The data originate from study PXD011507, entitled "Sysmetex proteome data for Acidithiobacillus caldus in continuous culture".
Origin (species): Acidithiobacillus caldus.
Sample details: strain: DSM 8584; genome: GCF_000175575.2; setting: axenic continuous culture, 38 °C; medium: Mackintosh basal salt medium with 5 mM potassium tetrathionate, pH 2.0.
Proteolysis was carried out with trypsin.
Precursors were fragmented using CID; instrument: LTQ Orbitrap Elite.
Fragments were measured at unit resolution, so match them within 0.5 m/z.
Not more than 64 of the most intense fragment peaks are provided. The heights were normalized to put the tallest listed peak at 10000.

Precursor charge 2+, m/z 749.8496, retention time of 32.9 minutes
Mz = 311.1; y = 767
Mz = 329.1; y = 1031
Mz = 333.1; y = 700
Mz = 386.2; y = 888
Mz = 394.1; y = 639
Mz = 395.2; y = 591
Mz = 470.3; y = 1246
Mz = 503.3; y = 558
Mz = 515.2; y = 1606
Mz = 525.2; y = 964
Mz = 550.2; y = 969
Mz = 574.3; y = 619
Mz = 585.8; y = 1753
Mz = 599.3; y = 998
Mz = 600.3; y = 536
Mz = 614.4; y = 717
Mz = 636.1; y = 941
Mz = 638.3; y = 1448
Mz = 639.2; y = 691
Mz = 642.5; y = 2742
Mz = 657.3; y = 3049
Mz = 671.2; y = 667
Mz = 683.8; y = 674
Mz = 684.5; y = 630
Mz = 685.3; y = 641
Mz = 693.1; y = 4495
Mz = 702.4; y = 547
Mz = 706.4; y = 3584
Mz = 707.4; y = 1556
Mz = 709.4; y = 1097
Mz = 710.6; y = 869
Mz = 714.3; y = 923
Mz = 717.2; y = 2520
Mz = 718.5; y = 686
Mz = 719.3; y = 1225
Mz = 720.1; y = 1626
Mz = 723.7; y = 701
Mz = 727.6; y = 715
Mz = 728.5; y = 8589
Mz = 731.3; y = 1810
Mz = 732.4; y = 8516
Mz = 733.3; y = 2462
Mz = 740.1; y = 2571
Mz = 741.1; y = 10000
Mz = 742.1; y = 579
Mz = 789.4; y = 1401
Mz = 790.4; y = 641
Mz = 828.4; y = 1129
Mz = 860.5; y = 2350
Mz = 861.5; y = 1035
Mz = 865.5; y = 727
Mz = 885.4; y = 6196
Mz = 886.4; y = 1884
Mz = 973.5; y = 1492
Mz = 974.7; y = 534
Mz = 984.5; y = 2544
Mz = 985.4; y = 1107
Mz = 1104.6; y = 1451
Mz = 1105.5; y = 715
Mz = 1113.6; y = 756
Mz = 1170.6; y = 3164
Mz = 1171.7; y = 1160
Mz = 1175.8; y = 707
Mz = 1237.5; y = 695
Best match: (carb)-ATIGEVGNDEHASR 85%
Molecular formula: C59H95N21O25; Monoisotopic mass: 1497.6808 Da; Mass error: +2.6 ppm; Intensity explained: 43%; Cleavages seen: 12 of 13; From protein: Large ribosomal subunit protein uL2 (rplB, A0A1E7YR22); Protein's organism: Acidithiobacillus caldus; Observed mass: 1497.685 Da; Order not fixed by the main ion series: S13-R14
Peak assignments:
ion	m/z
b3-H2O	311.1
b3	329.1
y3	333.1
b4	386.2
y4	470.3
b5	515.2
y11^2+	585.8
y5	599.3
b6	614.4
y12^2+	642.5
b7	671.2
y13^2+	693.1
y6	714.3
precursor-H2O^2+	741.1
y7	828.4
y8	885.4
y8 13C	886.4
y9	984.5
y9 13C	985.4
y10	1113.6
y11	1170.6
y11 13C	1171.7
b12	1237.5